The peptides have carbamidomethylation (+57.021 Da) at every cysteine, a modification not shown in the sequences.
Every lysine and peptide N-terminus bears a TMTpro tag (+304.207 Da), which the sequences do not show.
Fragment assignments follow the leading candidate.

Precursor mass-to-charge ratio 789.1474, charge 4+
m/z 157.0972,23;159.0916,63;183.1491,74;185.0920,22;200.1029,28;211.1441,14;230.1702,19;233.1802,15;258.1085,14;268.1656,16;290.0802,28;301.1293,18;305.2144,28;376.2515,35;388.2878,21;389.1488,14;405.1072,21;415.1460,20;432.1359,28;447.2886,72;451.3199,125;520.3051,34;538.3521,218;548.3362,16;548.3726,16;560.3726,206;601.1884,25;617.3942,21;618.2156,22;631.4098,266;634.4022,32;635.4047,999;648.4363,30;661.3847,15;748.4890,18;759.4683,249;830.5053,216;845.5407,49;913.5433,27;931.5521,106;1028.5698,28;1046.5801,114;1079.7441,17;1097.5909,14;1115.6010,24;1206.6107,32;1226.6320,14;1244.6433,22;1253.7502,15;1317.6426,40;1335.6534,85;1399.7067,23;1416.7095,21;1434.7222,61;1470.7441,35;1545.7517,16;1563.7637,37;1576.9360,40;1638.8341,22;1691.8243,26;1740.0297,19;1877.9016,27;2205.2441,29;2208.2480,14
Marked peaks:
451.3199 → y1
538.3521 → y2
635.4047 → y3
748.4890 → y4
845.5407 → y5
376.2515 → b1
447.2886 → b2
560.3726 → b3
631.4098 → b4
759.4683 → b5
830.5053 → b6
931.5521 → b7
1046.5801 → b8
1206.6107 → b9
1335.6534 → b10
1434.7222 → b11
1563.7637 → b12
1691.8243 → b13
1877.9016 → b14
617.3942 → y3-18
913.5433 → b7-18
1028.5698 → b8-18
1317.6426 → b10-18
1416.7095 → b11-18
1545.7517 → b12-18
157.0972 → internal-PS-28
183.1491 → internal-PI-28
185.0920 → internal-PS
200.1029 → internal-AQ
211.1441 → internal-PI
258.1085 → internal-EQ
290.0802 → internal-CE
301.1293 → internal-WN
389.1488 → internal-CEV
405.1072 → internal-DCE
415.1460 → internal-SDDP
432.1359 → internal-NSDD
159.0916 → immonium W
305.2144 → cleaved tag
Candidates:
1. AALAQATDCEVEQWNSDDPIPSK | 0.99
Chemical formula: C123[13C]14H215N31[15N]4O47S
Calculated mass: 3152.5581 Da
Mass error: +0.7 ppm
Bond coverage: 19 of 22
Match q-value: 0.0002
Taxon: Rattus norvegicus
Stretches of unproven order: N15-D18

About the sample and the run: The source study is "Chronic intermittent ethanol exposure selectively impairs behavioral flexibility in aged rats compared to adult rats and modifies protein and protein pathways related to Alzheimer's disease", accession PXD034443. Biological source: Rattus norvegicus. Conditions of this sample: material: hippocampus; time: aged (70 weeks old at start); tmt mix: ethanol gavage and water gavage rats; fraction: 16. The proteins were cleaved with trypsin. The mass spectrometer used for acquisition was Q Exactive HF.